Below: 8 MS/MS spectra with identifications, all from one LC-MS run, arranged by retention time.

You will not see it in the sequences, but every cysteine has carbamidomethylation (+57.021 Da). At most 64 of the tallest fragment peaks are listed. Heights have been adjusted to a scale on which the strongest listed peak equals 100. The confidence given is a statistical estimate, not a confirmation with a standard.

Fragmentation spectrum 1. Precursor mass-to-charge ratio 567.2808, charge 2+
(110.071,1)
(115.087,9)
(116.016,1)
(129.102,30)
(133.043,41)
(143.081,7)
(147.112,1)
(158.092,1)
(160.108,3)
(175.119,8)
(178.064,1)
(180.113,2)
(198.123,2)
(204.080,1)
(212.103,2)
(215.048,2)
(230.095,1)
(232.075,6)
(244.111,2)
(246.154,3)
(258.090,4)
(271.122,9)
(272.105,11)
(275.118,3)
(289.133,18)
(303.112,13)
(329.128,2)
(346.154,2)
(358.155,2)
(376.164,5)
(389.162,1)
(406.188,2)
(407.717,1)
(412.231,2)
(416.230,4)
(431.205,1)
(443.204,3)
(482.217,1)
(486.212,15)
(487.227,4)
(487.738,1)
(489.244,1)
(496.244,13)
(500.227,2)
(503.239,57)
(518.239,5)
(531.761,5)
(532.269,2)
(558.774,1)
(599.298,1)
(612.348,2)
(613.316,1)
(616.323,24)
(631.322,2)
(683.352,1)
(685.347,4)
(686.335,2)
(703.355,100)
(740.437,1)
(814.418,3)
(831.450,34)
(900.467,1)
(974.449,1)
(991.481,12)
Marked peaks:
115.087 → a2
133.043 → imm. C(cam)
143.081 → b2
158.092 → y1-NH3
175.119 → y1
204.080 → int AC-CO
230.095 → int PC-CO
232.075 → int AC
246.154 → y2
258.090 → int PC
275.118 → a3
289.133 → int CK
303.112 → b3
329.128 → int PCA
358.155 → int CKS-H2O
376.164 → int CKS
389.162 → y3-NH3
406.188 → y3
407.717 → y7-NH3^2
416.230 → y7^2
431.205 → b4
486.212 → y4-NH3
496.244 → y8^2
500.227 → b5-H2O
503.239 → y4
518.239 → b5
531.761 → y9^2
599.298 → y5-NH3
613.316 → b6-H2O
616.323 → y5
631.322 → b6
685.347 → y6-H2O
686.335 → y6-NH3
703.355 → y6
814.418 → y7-NH3
831.450 → y7
974.449 → y8-NH3
991.481 → y8
Proposed sequence: AACKSLPCAR - 99%

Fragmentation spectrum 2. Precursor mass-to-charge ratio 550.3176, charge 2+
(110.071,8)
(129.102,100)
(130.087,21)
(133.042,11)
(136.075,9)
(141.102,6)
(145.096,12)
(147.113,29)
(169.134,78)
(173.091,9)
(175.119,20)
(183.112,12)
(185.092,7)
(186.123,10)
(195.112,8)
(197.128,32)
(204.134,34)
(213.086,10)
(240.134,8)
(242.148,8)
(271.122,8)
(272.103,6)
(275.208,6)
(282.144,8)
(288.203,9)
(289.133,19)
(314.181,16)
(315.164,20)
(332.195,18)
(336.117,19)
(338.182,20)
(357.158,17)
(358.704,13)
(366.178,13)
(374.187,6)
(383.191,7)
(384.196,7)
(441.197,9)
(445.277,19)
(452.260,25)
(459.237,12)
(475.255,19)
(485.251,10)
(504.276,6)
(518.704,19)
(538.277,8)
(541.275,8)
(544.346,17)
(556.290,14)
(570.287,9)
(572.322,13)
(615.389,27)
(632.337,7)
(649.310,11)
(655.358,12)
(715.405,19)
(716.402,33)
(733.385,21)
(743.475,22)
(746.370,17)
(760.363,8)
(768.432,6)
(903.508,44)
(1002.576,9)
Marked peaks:
129.102 → y1-H2O
130.087 → y1-NH3
133.042 → imm. C(cam)
147.113 → y1
169.134 → a2
186.123 → y2-H2O
197.128 → b2
204.134 → y2
242.148 → int IQ
289.133 → int CK
314.181 → y3-H2O
315.164 → y3-NH3
332.195 → y3
357.158 → b3
445.277 → y4
452.260 → y8^2
459.237 → int VCKA
485.251 → b4
538.277 → b5-H2O
544.346 → y5
556.290 → b5
615.389 → y6
655.358 → b6
743.475 → y7
903.508 → y8
1002.576 → y9
Proposed sequence: PVCKAVIQGK - 99%

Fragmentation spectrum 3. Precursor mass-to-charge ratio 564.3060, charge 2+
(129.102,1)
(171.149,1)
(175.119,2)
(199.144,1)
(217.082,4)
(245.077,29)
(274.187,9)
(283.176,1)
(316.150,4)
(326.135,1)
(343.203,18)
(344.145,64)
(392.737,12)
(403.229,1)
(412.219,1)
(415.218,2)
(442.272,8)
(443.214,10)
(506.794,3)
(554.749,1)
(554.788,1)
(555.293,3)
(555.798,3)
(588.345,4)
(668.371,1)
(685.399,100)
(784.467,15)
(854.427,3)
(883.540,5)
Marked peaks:
171.149 → int VV-CO
175.119 → y1
199.144 → int VV
217.082 → a2
245.077 → b2
274.187 → y2
283.176 → int PGK
316.150 → a3
326.135 → b3-H2O
343.203 → y6^2
344.145 → b3
392.737 → y7^2
403.229 → y3
412.219 → int PGKE
415.218 → a4
442.272 → y8^2
443.214 → b4
506.794 → y9^2
555.798 → prec-NH3^2
588.345 → y5
668.371 → y6-NH3
685.399 → y6
784.467 → y7
854.427 → b8
883.540 → y8
Proposed sequence: DEVVPGKEVR - 99%

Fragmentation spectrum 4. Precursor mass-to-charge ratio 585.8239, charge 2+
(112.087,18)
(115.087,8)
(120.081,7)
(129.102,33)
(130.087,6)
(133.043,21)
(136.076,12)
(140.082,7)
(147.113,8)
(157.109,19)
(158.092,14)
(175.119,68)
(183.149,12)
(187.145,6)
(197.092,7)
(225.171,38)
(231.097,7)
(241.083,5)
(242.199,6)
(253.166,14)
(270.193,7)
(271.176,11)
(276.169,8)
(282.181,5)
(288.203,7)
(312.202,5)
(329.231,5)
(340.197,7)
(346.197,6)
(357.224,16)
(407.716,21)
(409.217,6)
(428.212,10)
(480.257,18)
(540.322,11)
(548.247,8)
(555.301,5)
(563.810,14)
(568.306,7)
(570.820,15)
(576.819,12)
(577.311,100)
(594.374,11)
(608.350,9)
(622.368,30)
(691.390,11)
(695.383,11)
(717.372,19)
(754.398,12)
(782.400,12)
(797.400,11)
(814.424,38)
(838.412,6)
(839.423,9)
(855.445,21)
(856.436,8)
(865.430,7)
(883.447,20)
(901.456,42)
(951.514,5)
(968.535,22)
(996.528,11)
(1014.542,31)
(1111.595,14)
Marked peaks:
112.087 → imm. R-NH3
133.043 → imm. C(cam)
157.109 → y1-H2O
158.092 → y1-NH3
175.119 → y1
242.199 → a2
253.166 → b2-NH3
270.193 → b2
271.176 → y2-NH3
276.169 → b5^2
288.203 → y2
329.231 → a3
340.197 → b3-NH3
357.224 → b3
407.716 → y7^2
576.819 → prec-H2O^2
577.311 → prec-NH3^2
594.374 → a6
622.368 → b6
717.372 → y6
754.398 → a7
782.400 → b7
797.400 → y7-NH3
814.424 → y7
855.445 → a8
865.430 → b8-H2O
883.447 → b8
901.456 → y8
968.535 → a9
996.528 → b9
1014.542 → y9
Proposed sequence: RLSPPACTLR - 99%

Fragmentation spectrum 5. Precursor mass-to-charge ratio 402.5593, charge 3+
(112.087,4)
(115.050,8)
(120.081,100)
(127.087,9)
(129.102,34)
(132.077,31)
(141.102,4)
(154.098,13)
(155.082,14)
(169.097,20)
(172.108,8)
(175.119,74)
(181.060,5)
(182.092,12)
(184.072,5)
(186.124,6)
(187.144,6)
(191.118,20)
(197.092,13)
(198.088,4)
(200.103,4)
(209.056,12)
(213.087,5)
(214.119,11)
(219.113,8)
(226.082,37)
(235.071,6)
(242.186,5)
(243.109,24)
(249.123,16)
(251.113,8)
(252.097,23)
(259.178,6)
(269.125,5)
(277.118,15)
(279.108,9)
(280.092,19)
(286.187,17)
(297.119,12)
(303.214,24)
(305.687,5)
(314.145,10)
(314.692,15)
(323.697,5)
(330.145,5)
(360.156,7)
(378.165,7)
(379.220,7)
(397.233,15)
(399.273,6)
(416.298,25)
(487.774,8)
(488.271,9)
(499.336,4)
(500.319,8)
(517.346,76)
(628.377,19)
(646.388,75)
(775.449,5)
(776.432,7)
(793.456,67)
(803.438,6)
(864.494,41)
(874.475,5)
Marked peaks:
112.087 → imm. R-NH3
120.081 → imm. F
172.108 → int QA-CO
175.119 → y1
186.124 → a2
191.118 → int AF-CO
197.092 → b2-NH3
200.103 → int QA
214.119 → b2
219.113 → int AF
242.186 → int LK
243.109 → int NQ
249.123 → int FE-CO
259.178 → y4^2
277.118 → int FE
286.187 → y2-NH3
303.214 → y2
314.145 → int NQA
314.692 → y5-H2O^2
323.697 → y5^2
360.156 → int FET-H2O
378.165 → int FET
397.233 → y6^2
399.273 → y3-NH3
416.298 → y3
487.774 → y8-H2O^2
488.271 → y8-NH3^2
499.336 → y4-H2O
500.319 → y4-NH3
517.346 → y4
628.377 → y5-H2O
646.388 → y5
775.449 → y6-H2O
776.432 → y6-NH3
793.456 → y6
864.494 → y7
Proposed sequence: VNQAFETLKR - 99%

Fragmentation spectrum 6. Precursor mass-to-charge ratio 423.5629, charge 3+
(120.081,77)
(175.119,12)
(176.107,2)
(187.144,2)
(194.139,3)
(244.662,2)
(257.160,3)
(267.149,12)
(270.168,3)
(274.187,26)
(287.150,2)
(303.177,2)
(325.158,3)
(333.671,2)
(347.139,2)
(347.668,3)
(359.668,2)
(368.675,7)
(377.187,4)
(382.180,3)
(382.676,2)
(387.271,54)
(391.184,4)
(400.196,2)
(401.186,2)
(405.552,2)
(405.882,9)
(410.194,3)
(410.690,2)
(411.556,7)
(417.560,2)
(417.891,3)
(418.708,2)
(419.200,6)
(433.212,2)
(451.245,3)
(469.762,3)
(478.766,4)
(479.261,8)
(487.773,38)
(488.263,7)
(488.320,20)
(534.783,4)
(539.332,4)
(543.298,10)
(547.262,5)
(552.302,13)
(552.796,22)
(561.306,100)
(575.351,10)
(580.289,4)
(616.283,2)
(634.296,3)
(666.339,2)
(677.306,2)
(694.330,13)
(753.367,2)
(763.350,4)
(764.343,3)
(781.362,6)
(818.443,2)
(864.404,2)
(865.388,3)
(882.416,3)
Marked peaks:
120.081 → imm. F
175.119 → y1
194.139 → y3^2
244.662 → y4^2
257.160 → y2-NH3
267.149 → a2
274.187 → y2
347.668 → b5^2
382.180 → b6-H2O^2
382.676 → b6-NH3^2
387.271 → y3
391.184 → b6^2
400.196 → int REN
417.560 → prec-H2O^3
417.891 → prec-NH3^3
451.245 → b3
478.766 → y8-H2O^2
479.261 → y8-NH3^2
487.773 → y8^2
488.320 → y4
547.262 → int FREN
552.302 → y9-H2O^2
552.796 → y9-NH3^2
561.306 → y9^2
575.351 → y5
580.289 → b4
666.339 → a5
677.306 → b5-NH3
694.330 → b5
753.367 → a6
763.350 → b6-H2O
764.343 → b6-NH3
781.362 → b6
818.443 → y7
864.404 → b7-H2O
865.388 → b7-NH3
882.416 → b7
Proposed sequence: FFRENSTLVR - 99%

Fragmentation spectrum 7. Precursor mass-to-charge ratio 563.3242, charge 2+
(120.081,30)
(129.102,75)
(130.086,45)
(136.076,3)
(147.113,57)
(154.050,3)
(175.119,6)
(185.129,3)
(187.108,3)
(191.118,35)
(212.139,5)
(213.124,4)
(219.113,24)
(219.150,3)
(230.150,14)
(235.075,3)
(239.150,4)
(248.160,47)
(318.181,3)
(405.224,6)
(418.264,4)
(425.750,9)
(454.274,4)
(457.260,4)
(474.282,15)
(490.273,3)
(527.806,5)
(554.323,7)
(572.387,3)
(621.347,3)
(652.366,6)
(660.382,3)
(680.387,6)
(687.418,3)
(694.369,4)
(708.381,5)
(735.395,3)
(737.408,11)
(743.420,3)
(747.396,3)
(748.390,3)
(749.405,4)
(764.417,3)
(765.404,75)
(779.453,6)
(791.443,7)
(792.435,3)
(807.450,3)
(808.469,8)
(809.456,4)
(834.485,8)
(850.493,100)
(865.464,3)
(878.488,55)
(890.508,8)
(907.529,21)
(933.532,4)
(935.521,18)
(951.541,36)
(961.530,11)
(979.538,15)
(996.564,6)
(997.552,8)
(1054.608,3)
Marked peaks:
120.081 → imm. F
129.102 → y1-H2O
130.086 → y1-NH3
147.113 → y1
191.118 → a2
219.113 → b2
230.150 → y2-H2O
248.160 → y2
318.181 → b3
418.264 → y4
454.274 → y8^2
457.260 → b4-NH3
474.282 → b4
490.273 → b9^2
527.806 → y9^2
554.323 → prec-H2O^2
621.347 → b5
652.366 → y6
680.387 → a6
708.381 → b6
737.408 → a7
747.396 → b7-H2O
765.404 → b7
791.443 → y7-NH3
808.469 → y7
850.493 → a8
878.488 → b8
890.508 → y8-NH3
907.529 → y8
951.541 → a9
961.530 → b9-H2O
979.538 → b9
1054.608 → y9
Proposed sequence: AFVRFSGLTK - 99%

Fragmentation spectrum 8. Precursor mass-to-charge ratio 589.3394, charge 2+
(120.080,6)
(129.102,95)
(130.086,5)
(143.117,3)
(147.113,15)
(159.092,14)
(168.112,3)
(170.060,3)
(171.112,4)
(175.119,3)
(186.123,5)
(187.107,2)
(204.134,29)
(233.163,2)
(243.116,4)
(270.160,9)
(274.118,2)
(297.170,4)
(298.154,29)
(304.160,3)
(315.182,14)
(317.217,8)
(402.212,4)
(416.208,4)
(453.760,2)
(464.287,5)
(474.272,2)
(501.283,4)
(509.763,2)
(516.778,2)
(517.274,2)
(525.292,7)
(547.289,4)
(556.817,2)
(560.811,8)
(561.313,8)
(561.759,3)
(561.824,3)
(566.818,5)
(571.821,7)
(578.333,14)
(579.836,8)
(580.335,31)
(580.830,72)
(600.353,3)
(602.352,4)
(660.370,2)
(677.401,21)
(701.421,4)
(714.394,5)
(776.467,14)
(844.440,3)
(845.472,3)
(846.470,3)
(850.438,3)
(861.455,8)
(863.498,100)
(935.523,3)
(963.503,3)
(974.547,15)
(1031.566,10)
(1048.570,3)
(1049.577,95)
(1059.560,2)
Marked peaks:
120.080 → imm. F
129.102 → y1-H2O
130.086 → y1-NH3
143.117 → int LG-CO
147.113 → y1
159.092 → imm. W
171.112 → int LG
186.123 → y2-H2O
187.107 → y2-NH3
204.134 → y2
274.118 → int WS
297.170 → b2-H2O
298.154 → b2-NH3
315.182 → b2
317.217 → y3
402.212 → b3
464.287 → y4
474.272 → int VNFL
501.283 → b4
516.778 → y9-NH3^2
525.292 → y9^2
578.333 → y5
580.335 → prec-H2O^2
580.830 → prec-NH3^2
600.353 → b5
660.370 → y6-NH3
677.401 → y6
714.394 → b6
776.467 → y7
844.440 → b7-NH3
846.470 → y8-NH3
861.455 → b7
863.498 → y8
974.547 → b8
1031.566 → b9
1049.577 → y9
Proposed sequence: KWSVVNFLGK - 99%

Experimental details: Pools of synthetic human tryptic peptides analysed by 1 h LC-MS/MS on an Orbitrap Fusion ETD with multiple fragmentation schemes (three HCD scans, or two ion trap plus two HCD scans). Experimental condition: run type: standard. Precursor fragmentation: HCD. These are synthetic peptides, not a digest.